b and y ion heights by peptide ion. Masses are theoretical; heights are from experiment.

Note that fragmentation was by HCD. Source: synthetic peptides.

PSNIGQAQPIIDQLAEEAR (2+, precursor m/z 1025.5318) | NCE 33
175.119	10	y1
185.092	6	b2
246.156	10	y2
299.135	39	b3
375.199	7	y3
412.219	17	b4
469.241	4	b5
504.241	3	y4
575.278	6	y5
597.299	8	b6
668.336	7	b7
688.362	6	y6
796.395	9	b8
816.421	23	y7
931.448	16	y8
1044.532	12	y9
1157.616	4	y10
1254.669	100	y11
1382.727	15	y12
1453.765	24	y13
1581.823	5	y14
1638.845	23	y15
1751.929	2	y16

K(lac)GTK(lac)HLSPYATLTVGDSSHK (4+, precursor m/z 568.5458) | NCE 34
147.113	11	y1
258.145	10	b2
284.172	12	y2
315.166	6	y9^3+
315.646	4	y6^2+
348.687	8	b5^2+
359.193	3	b3
365.180	7	y7^2+
371.204	4	y3
405.229	4	b6^2+
415.704	3	y8^2+
443.566	1	b11^3+
448.745	18	b7^2+
458.236	21	y4
459.233	5	y13^3+
497.272	16	b8^2+
573.263	13	y5
578.803	23	b9^2+
605.316	4	b16^3+
614.322	34	b10^2+
630.284	100	y6
664.846	23	b11^2+
696.367	14	b5
729.353	39	y7
771.912	3	b13^2+
809.452	11	b6
830.400	37	y8
896.484	42	b7
943.484	7	y9
1044.532	8	y10
1115.569	3	y11
1156.600	6	b9
1227.637	9	b10
1328.684	5	b11

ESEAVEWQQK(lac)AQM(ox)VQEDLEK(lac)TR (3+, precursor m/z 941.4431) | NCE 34
175.119	63	y1
217.082	16	b2
276.167	12	y2
346.124	19	b3
417.162	26	b4
476.283	31	y3
516.230	17	b5
605.325	36	y4
645.273	10	b6
718.409	34	y5
831.352	10	b7
833.436	46	y6
959.411	12	b8
962.479	94	y7
1090.537	100	y8
1189.606	55	y9
1336.641	21	y10
1535.737	12	y12

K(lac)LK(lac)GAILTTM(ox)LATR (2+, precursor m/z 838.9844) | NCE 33
175.119	37	y1
314.207	47	b2
347.204	10	y3
460.288	10	y4
514.324	58	b3
571.345	7	b4
607.323	6	y5
642.382	21	b5
708.371	19	y6
809.419	46	y7
922.503	73	y8
1035.587	38	y9
1106.624	25	y10
1163.645	100	y11
1363.761	71	y12

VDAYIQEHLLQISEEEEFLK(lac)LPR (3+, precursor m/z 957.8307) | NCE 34
175.119	59	y1
215.103	17	b2
272.172	100	y2
286.140	16	b3
385.256	23	y3
585.372	23	y4
698.456	13	y5
845.524	25	y6
974.567	22	y7
1069.531	21	b9
1103.609	14	y8
1182.615	21	b10
1310.674	18	b11
1361.695	11	y10
1448.727	15	y11

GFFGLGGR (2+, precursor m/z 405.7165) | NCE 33
175.119	22	y1
205.097	19	b2
232.140	2	y2
289.162	29	y3
402.246	23	y4
459.267	100	y5
606.336	75	y6

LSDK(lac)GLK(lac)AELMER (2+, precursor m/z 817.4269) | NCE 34
175.119	23	y1
201.123	9	b2
304.162	6	y2
316.150	10	b3
435.202	12	y3
474.745	1	y7^2+
516.266	2	b4
548.286	21	y4
573.288	8	b5
659.855	4	y10^2+
677.329	18	y5
686.372	3	b6
730.371	1	b12^2+
748.366	52	y6
948.482	61	y7
1061.566	27	y8
1118.587	100	y9
1318.703	13	y10
1433.730	9	y11
1520.762	7	y12

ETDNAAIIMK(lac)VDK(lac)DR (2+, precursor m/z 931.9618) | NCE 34
175.119	24	y1
231.098	4	b2
290.146	4	y2
346.124	2	b3
460.167	2	b4
490.262	27	y3
531.205	9	b5
602.242	8	b6
605.289	15	y4
687.334	1	b12^2+
704.357	19	y5
715.326	3	b7
904.473	26	y6
1035.514	58	y7
1148.598	100	y8
1261.682	53	y9
1332.719	45	y10
1403.756	8	y11
1517.799	4	y12
1632.826	2	y13

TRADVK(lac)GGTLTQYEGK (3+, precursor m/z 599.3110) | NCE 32
147.113	49	y1
204.134	41	y2
312.653	2	y5^2+
329.193	19	b3
333.177	15	y3
363.177	30	y6^2+
372.206	10	b6^2+
400.717	5	b7^2+
444.220	74	b4
479.751	67	b9^2+
496.240	38	y4
543.289	52	b5
586.817	7	b11^2+
624.299	21	y5
725.346	71	y6
743.405	43	b6
800.426	37	b7
838.430	100	y7
857.448	23	b8
939.478	6	y8
958.495	30	b9
1053.521	34	y10
1071.579	1	b10